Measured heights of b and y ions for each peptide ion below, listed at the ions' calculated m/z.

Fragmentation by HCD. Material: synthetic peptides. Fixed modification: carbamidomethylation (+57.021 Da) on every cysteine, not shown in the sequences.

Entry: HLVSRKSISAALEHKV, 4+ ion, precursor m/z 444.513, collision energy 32
854.473 ... 5 y8
829.478 ... 16 b15²⁺
767.441 ... 5 y7
713.412 ... 10 y13²⁺
696.902 ... 4 b13²⁺
696.404 ... 18 y6
632.380 ... 9 b12²⁺
625.367 ... 39 y5
575.838 ... 67 b11²⁺
553.321 ... 16 b15³⁺
540.320 ... 53 b10²⁺
512.283 ... 51 y4
510.623 ... 6 b14³⁺
508.967 ... 6 y14³⁺
504.801 ... 19 b9²⁺
461.285 ... 12 b8²⁺
404.743 ... 8 b7²⁺
383.240 ... 59 y3
361.227 ... 4 b6²⁺
360.549 ... 11 b10³⁺
350.219 ... 8 b3
348.706 ... 14 y6²⁺
336.870 ... 5 b9³⁺
313.187 ... 21 y5²⁺
256.645 ... 4 y4²⁺
251.150 ... 85 b2
246.181 ... 50 y2
192.124 ... 6 y3²⁺
118.086 ... 100 y1

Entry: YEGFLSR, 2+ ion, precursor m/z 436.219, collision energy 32
708.367 ... 38 y6
579.325 ... 100 y5
522.303 ... 6 y4
375.235 ... 9 y3
350.135 ... 3 b3
293.113 ... 11 b2
262.151 ... 7 y2
175.119 ... 8 y1

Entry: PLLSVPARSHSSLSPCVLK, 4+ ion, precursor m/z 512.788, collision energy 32
990.529 ... 8 y9
919.501 ... 8 y17²⁺
903.497 ... 19 y8
862.959 ... 52 y16²⁺
845.441 ... 5 b16²⁺
819.443 ... 19 y15²⁺
816.465 ... 14 y7
769.909 ... 100 y14²⁺
716.899 ... 8 b14²⁺
703.381 ... 64 y6
651.031 ... 59 y18³⁺
616.841 ... 17 b12²⁺
616.349 ... 97 y5
613.337 ... 14 y17³⁺
573.325 ... 8 b11²⁺
546.631 ... 9 y15³⁺
529.809 ... 11 b10²⁺
519.296 ... 19 y4
513.608 ... 17 y14³⁺
510.619 ... 5 b15³⁺
478.268 ... 14 b14³⁺
449.258 ... 6 b13³⁺
411.563 ... 19 b12³⁺
411.260 ... 11 b4
382.552 ... 9 b11³⁺
359.265 ... 5 y3
353.542 ... 14 b10³⁺
352.194 ... 6 y6²⁺
324.228 ... 11 b3
308.678 ... 34 y5²⁺
260.197 ... 16 y2
211.144 ... 58 b2
147.113 ... 38 y1

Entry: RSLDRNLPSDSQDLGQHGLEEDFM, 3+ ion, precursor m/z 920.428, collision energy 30
1275.567 ... 9 y11
1232.078 ... 13 b22²⁺
1162.483 ... 8 y10
1154.591 ... 6 b10
1144.516 ... 4 y20²⁺
1110.044 ... 6 b20²⁺
1045.522 ... 6 b19²⁺
988.980 ... 15 b18²⁺
977.403 ... 17 y8
960.470 ... 42 b17²⁺
891.940 ... 75 b16²⁺
827.911 ... 21 b15²⁺
799.400 ... 40 b14²⁺
742.858 ... 100 b13²⁺
685.345 ... 8 b12²⁺
621.315 ... 4 b11²⁺
577.799 ... 100 b10²⁺
520.286 ... 4 b9²⁺
472.251 ... 26 b4
428.243 ... 13 b7²⁺
371.701 ... 6 b6²⁺
357.224 ... 4 b3
314.680 ... 4 b5²⁺
297.127 ... 11 y2
150.058 ... 8 y1

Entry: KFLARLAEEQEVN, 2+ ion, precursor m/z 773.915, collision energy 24
1418.727 ... 2 y12
1414.769 ... 2 b12
1315.700 ... 5 b11
1271.659 ... 2 y11
1186.658 ... 5 b10
1158.575 ... 2 y10
1058.599 ... 5 b9
929.557 ... 6 b8
800.514 ... 6 b7
729.477 ... 2 b6
707.888 ... 100 b12²⁺
658.354 ... 63 b11²⁺
618.273 ... 2 y5
616.393 ... 1 b5
593.833 ... 8 b10²⁺
489.230 ... 3 y4
389.255 ... 2 b3
361.172 ... 2 y3
276.171 ... 1 b2
232.129 ... 8 y2
133.061 ... 6 y1

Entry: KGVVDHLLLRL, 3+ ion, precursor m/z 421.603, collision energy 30
978.609 ... 5 y8
879.541 ... 10 y7
764.514 ... 9 y6
749.430 ... 1 b7
636.346 ... 26 b6
627.455 ... 49 y5
567.853 ... 91 y10²⁺
539.343 ... 12 y9²⁺
514.371 ... 100 y4
499.287 ... 21 b5
489.808 ... 20 y8²⁺
440.274 ... 13 y7²⁺
431.761 ... 3 b8²⁺
401.287 ... 40 y3
382.761 ... 25 y6²⁺
375.219 ... 7 b7²⁺
318.677 ... 23 b6²⁺
314.231 ... 2 y5²⁺
288.203 ... 8 y2
285.192 ... 2 b3
132.102 ... 1 y1

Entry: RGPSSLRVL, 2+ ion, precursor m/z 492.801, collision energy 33
828.494 ... 32 y8
771.472 ... 17 y7
674.420 ... 4 y6
598.331 ... 15 b6
587.388 ... 4 y5
500.355 ... 3 y4
485.247 ... 26 b5
427.254 ... 18 b8²⁺
414.751 ... 1 y8²⁺
398.215 ... 8 b4
387.271 ... 2 y3
386.240 ... 10 y7²⁺
377.720 ... 100 b7²⁺
299.669 ... 3 b6²⁺
231.170 ... 14 y2
214.130 ... 8 b2
132.102 ... 14 y1

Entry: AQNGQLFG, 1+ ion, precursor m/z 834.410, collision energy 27
759.378 ... 37 b7
635.315 ... 14 y6
612.310 ... 100 b6
521.272 ... 4 y5
499.226 ... 74 b5
464.250 ... 7 y4
371.167 ... 43 b4
336.192 ... 10 y3
314.146 ... 24 b3
223.108 ... 11 y2
200.103 ... 45 b2

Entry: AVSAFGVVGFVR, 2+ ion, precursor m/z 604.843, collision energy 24
1038.573 ... 69 y10
951.541 ... 19 y9
880.504 ... 68 y8
788.430 ... 2 b9
733.436 ... 100 y7
731.409 ... 6 b8
676.414 ... 16 y6
632.340 ... 12 b7
577.346 ... 53 y5
569.324 ... 2 y11²⁺
533.272 ... 8 b6
519.790 ... 13 y10²⁺
478.277 ... 40 y4
476.250 ... 15 b5
440.756 ... 15 y8²⁺
421.256 ... 7 y3
329.182 ... 17 b4
274.187 ... 5 y2
258.145 ... 15 b3
175.119 ... 4 y1
171.113 ... 36 b2

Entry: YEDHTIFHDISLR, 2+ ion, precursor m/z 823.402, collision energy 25
1471.685 ... 7 b12
1353.691 ... 7 y11
1271.569 ... 7 b10
1238.664 ... 4 y10
1158.485 ... 30 b9
1101.605 ... 50 y9
1043.458 ... 11 b8
1000.557 ... 50 y8
906.399 ... 22 b7
887.473 ... 91 y7
759.331 ... 37 b6
741.870 ... 13 y12²⁺
740.405 ... 43 y6
677.349 ... 78 y11²⁺
646.247 ... 35 b5
619.836 ... 100 y10²⁺
603.346 ... 20 y5
551.306 ... 4 y9²⁺
545.199 ... 24 b4
488.319 ... 54 y4
408.140 ... 2 b3
375.235 ... 13 y3
293.113 ... 4 b2
288.203 ... 4 y2
175.119 ... 15 y1

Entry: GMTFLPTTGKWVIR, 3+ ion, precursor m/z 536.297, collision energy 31
1170.699 ... 1 y10
1057.615 ... 25 y9
960.562 ... 7 y8
859.515 ... 7 y7
758.467 ... 7 y6
709.911 ... 17 y12²⁺
701.446 ... 2 y5
659.388 ... 11 y11²⁺
585.853 ... 39 y10²⁺
573.351 ... 13 y4
529.311 ... 100 y9²⁺
480.785 ... 23 y8²⁺
430.261 ... 4 y7²⁺
387.271 ... 5 y3
290.117 ... 6 b3
288.203 ... 2 y2
189.069 ... 12 b2
175.119 ... 5 y1

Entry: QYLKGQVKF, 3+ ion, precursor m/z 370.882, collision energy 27
706.425 ... 23 y6
590.330 ... 14 b5
578.330 ... 69 y5
521.308 ... 8 y4
491.790 ... 12 y8²⁺
473.279 ... 57 b8²⁺
410.258 ... 67 y7²⁺
393.250 ... 25 y3
353.716 ... 88 y6²⁺
294.181 ... 41 y2
166.086 ... 100 y1

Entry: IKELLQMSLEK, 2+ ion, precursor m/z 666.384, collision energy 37
1218.676 ... 14 y10
1090.581 ... 100 y9
961.539 ... 59 y8
943.528 ... 9 b8
848.455 ... 67 y7
735.371 ... 38 y6
609.842 ... 38 y10²⁺
607.312 ... 57 y5
476.271 ... 57 y4
389.239 ... 24 y3
371.229 ... 60 b3
276.155 ... 28 y2
242.186 ... 48 b2
147.113 ... 60 y1